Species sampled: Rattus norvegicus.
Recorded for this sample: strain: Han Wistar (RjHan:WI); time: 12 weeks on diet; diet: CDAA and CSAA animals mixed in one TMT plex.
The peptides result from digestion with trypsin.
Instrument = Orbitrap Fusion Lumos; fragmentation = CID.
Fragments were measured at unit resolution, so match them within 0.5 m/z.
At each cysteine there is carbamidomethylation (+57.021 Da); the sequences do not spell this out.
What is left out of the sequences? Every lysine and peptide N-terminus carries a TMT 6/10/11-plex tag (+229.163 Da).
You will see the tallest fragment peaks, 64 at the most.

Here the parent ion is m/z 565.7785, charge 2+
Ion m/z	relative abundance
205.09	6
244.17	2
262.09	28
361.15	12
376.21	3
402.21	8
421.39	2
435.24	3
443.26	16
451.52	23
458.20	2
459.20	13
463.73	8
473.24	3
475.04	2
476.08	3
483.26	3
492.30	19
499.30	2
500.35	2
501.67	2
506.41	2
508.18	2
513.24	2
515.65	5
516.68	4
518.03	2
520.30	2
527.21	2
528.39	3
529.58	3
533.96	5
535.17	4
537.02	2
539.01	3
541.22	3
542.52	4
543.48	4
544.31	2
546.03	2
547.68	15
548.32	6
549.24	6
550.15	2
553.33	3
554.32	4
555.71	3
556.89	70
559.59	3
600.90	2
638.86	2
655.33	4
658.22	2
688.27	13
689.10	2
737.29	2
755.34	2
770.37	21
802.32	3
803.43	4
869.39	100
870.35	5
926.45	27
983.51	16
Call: VNPDDVGGE (prob. 99%)
Molecular formula: C44[13C]4H76N11[15N]O19; Error: -2.6 ppm; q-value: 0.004; Neutral mass: 1129.542 Da
Peak assignments: 869.39 (b6) | 556.89 (prec-H2O(2+)) | 262.09 (y3) | 926.45 (b7) | 770.37 (b5) | 443.26 (b2) | 983.51 (b8) | 688.27 (y7) | 361.15 (y4) | 205.09 (y2) | 870.35 (b6+i) | 655.33 (b4) | 476.08 (y5) | 802.32 (y8) | 458.20 (y5-H2O) | 244.17 (y3-H2O) | 689.10 (y7+i)